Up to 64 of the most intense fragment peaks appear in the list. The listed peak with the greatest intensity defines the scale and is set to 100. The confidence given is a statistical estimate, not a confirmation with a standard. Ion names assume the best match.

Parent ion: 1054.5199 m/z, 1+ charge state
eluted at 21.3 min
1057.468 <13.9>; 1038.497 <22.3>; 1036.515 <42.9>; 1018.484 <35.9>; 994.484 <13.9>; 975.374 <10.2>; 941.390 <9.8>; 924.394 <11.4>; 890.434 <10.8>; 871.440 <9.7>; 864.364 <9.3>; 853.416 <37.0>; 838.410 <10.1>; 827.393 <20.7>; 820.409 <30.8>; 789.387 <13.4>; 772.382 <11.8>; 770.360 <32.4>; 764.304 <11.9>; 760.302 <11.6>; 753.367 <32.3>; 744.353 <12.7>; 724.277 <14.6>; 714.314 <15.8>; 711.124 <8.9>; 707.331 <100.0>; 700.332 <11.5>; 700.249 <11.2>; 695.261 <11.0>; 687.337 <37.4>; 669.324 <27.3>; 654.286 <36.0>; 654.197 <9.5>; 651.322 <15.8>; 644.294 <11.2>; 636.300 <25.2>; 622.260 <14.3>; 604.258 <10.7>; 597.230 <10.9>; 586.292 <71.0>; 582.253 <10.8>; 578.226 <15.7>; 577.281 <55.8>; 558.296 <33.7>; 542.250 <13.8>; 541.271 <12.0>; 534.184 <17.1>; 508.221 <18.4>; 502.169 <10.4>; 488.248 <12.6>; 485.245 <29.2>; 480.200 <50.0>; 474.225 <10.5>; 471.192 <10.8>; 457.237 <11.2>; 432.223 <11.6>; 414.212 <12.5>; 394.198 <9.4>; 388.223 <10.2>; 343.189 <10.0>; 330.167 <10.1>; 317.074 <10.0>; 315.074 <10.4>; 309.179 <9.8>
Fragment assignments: 414.212 is int. YLH, 485.245 is b4, 558.296 is a5, 586.292 is b5, 669.324 is b6-H2O, 687.337 is b6, 707.331 is y6, 820.409 is y7
Leading candidate: AYLHTTTTF
Probability: 0.99
Alternative assignments: none close
Share of listed intensity explained: 27%
From protein: ATP-binding cassette sub-family C member 3 (ABCC3, O15438)
Species: Homo sapiens
Observed mass: 1053.513 Da
Residues the ladder does not order: A1-Y2, T7-F9

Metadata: Species of origin: Homo sapiens. Sample conditions: material: pleural effusion cells; clinical group: epithelioid malignant pleural mesothelioma; extract: HLA class I peptides (W6/32 immunoprecipitation). These peptides were analyzed without prior protease digestion. These spectra were measured on Bruker Daltonics timsTOF series.